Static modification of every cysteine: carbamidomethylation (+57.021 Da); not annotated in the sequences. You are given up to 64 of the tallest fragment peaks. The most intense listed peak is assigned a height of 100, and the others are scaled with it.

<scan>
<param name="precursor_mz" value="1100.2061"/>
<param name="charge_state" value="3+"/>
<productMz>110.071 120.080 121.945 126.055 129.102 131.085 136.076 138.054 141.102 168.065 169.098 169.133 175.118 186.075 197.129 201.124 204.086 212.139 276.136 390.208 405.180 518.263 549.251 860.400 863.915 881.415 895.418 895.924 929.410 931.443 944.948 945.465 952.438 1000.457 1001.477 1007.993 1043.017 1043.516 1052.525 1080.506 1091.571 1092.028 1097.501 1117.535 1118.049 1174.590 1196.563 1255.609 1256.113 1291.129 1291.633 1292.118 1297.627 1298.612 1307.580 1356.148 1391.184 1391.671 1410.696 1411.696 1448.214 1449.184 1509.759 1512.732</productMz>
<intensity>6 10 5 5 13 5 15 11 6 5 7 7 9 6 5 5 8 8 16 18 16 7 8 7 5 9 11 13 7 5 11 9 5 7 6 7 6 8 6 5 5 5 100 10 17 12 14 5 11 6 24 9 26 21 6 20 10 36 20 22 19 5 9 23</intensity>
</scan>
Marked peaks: no assignments
Possible sequences: unassigned

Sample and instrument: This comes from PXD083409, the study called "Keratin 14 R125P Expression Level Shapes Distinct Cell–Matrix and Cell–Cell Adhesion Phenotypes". Source organism: Homo sapiens. Sample details: material: integrin adhesion complexes from keratinocytes; time: 72 h culture; extract: DTBP-crosslinked integrin adhesion complex isolation, in-gel trypsin digestion. Cleavage enzyme: trypsin. The experiment used Q Exactive HF as its mass spectrometer.